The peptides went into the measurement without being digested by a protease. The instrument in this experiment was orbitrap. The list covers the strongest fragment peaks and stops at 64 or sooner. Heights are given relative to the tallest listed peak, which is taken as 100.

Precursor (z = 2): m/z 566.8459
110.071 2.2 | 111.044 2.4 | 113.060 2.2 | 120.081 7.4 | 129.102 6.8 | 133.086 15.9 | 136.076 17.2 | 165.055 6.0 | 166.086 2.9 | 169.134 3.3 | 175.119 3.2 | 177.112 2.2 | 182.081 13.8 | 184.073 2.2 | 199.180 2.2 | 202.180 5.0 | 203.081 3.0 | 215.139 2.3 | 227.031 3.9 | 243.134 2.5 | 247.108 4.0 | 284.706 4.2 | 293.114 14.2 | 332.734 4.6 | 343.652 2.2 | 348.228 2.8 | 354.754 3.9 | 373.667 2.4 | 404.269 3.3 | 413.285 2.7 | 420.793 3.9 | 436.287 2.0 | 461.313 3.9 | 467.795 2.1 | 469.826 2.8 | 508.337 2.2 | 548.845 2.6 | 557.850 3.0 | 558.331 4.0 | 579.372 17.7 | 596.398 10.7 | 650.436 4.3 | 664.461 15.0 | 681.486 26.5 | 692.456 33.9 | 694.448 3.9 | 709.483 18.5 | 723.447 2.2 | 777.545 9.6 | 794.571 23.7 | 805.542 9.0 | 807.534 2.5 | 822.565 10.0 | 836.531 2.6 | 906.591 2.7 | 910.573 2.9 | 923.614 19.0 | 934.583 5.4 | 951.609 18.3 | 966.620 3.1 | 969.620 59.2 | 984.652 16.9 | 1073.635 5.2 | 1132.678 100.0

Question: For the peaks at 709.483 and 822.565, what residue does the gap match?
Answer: gap=113.082; residue=leucine or isoleucine (L/I); residue mass=113.084

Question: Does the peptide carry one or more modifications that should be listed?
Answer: Nope.

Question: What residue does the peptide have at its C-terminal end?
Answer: Y, tyrosine.

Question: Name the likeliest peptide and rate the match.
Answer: RVRLAIIEY
Confidence in the match: very high

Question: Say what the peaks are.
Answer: {"182.081": "y1", "596.398": "b5", "709.483": "b6", "822.565": "b7", "951.609": "b8", "293.114": "y2-H2O", "508.337": "b4-NH3", "579.372": "b5-NH3", "692.456": "b6-NH3", "805.542": "b7-NH3", "934.583": "b8-NH3", "467.795": "b8-NH3++", "681.486": "a6", "794.571": "a7", "923.614": "a8", "558.331": "prec-NH3++", "1132.678": "prec", "136.076": "Imm-Y"}